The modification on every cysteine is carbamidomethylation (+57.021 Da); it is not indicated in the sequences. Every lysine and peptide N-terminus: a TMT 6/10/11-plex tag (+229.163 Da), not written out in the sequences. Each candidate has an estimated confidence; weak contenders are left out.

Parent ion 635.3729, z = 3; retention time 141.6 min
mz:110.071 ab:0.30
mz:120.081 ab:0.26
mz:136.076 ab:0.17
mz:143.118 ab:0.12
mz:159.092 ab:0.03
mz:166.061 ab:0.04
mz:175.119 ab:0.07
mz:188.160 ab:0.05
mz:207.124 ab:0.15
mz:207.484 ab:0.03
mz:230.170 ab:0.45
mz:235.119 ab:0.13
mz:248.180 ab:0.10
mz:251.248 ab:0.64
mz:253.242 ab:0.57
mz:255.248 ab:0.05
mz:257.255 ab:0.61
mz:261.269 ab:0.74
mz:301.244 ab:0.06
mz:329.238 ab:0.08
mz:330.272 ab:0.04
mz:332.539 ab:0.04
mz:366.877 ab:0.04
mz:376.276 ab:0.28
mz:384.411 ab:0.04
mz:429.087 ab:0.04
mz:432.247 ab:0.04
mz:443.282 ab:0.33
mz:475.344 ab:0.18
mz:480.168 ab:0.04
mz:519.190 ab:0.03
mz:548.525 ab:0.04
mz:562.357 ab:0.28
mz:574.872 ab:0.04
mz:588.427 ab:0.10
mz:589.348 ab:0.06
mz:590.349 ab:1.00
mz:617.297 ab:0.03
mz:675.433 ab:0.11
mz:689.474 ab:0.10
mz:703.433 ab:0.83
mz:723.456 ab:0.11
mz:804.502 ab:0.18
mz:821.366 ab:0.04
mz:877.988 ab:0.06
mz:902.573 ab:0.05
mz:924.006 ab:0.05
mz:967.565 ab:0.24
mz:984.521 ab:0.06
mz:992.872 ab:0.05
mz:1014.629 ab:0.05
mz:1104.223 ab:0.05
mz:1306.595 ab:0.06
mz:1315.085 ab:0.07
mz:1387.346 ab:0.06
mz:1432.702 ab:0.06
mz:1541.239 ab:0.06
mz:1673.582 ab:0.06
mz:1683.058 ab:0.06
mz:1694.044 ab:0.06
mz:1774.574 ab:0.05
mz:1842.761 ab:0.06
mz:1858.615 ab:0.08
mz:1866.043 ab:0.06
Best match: VNFLPHYDTIVK (very strong)
Modified residues: only the fixed ones
Formula: C85[13C]8H144N18[15N]2O22
Explained intensity: 52%
Bonds covered: 10 of 11
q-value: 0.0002
Order not fixed by the main ion series: P5-H6
Peak annotations: 376.276 y1 +K; 475.344 y2 +V; 588.427 y3 +I; 689.474 y4 +T; 804.502 y5 +D; 967.565 y6 +Y; 329.238 b1 +V; 443.282 b2 +N; 590.349 b3 +F; 703.433 b4 +L; 301.244 a1; 562.357 a3; 675.433 a4; 207.124 internal-PH-CO; 235.119 internal-PH; 110.071 imm. H; 120.081 imm. F; 136.076 imm. Y; 230.170 tag ion

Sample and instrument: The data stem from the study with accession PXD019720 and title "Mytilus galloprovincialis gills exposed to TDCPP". Species of origin: Mytilus galloprovincialis. Conditions of this sample: run type: fraction series; material: gills; mixed conditions: control, solvent control (acetone) and TDCPP 10 µg/L at 7 and 28 days; extract: high pH reversed-phase peptide fraction; fraction: fraction 7. Digest: trypsin. Tandem mass spectra were obtained on LTQ Orbitrap Elite.